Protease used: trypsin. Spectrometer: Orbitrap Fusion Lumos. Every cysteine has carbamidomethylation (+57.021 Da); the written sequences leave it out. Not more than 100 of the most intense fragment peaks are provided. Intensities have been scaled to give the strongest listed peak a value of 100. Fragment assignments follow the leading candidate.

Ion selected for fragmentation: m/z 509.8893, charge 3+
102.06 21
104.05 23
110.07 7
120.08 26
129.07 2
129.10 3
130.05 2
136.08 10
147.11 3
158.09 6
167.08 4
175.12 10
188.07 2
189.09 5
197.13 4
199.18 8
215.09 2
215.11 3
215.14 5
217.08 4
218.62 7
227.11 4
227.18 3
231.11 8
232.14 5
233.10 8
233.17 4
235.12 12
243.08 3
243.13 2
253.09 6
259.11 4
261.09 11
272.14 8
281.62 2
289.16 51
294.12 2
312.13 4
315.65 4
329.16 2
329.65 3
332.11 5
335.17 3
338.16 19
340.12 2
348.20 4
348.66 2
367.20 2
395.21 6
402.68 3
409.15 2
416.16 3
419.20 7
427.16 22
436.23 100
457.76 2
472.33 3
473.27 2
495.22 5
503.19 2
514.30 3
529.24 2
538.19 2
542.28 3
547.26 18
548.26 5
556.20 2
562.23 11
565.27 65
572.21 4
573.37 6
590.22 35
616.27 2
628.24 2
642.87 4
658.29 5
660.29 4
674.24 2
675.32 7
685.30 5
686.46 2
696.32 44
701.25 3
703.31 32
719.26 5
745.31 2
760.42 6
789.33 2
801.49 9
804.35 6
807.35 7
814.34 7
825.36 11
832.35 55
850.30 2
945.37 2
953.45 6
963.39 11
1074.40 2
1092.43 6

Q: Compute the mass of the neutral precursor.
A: Neutral mass: 1526.646 Da; formula: (m/z − 1.00728) × 3.

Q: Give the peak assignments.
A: 102.06 is immonium E | 104.05 is immonium M | 110.07 is immonium H | 120.08 is immonium F | 136.08 is immonium Y | 158.09 is y1-NH3+ | 175.12 is y1+ | 215.11 is y2-NH3+ | 215.14 is internal LE-CO | 218.62 is y4++ | 232.14 is y2+ | 233.10 is internal EM-CO | 243.08 is internal EM-H2O | 243.13 is internal LE | 253.09 is internal HD | 261.09 is internal EM | 272.14 is y3-NH3+ | 289.16 is y3+ | 294.12 is b3-H2O+ | 312.13 is b3+ | 348.66 is y6++ | 409.15 is b4-H2O+ | 416.16 is internal HDY | 419.20 is y4-NH3+ | 427.16 is b4+ | 436.23 is y4+ | 503.19 is internal SHDY | 529.24 is internal HDYL | 547.26 is y5-H2O+ | 562.23 is a5+ | 565.27 is y5+ | 572.21 is b5-H2O+ | 590.22 is b5+ | 675.32 is a6+ | 685.30 is b6-H2O+ | 696.32 is y6+ | 703.31 is b6+ | 804.35 is a7+ | 807.35 is y7-H2O+ | 814.34 is b7-H2O+ | 825.36 is y7+ | 832.35 is b7+ | 945.37 is b8-H2O+ | 963.39 is b8+ | 1092.43 is b9+

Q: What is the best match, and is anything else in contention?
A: SSHDYLEMEFGGR, firm, 99%

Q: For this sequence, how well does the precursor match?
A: Calculated m/z 509.8893 implies an error of +0.1 ppm.

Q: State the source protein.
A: Outer membrane protein OmpK (VC_2305, Q9KPR1), residues 81 to 93.